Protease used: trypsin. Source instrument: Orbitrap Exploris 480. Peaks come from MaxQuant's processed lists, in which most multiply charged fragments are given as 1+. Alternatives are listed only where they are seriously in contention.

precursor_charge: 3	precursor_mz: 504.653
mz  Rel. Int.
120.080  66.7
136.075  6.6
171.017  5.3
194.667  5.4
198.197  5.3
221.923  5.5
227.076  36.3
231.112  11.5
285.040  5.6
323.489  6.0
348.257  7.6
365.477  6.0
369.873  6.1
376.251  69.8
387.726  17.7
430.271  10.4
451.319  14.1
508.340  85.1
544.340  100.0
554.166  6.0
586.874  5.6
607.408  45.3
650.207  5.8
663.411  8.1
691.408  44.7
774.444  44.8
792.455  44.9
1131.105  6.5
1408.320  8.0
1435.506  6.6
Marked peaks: [(451.319, "y1+ +K(tmtpro)"), (508.340, "y2+ +G"), (607.408, "y3+ +V"), (376.251, "b1+ +(tmtpro)-A"), (544.340, "b3+ +PA"), (691.408, "b4+ +F"), (792.455, "b5+ +T"), (774.444, "b5-H2O+"), (348.257, "a1+"), (663.411, "a4+"), (120.080, "imm(F)")]
Top hit: (tmtpro)-APAFTLVGK(tmtpro)
Estimated probability: 99%
Monoisotopic mass: 1510.9368 Da
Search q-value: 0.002
Observed mass: 1510.937 Da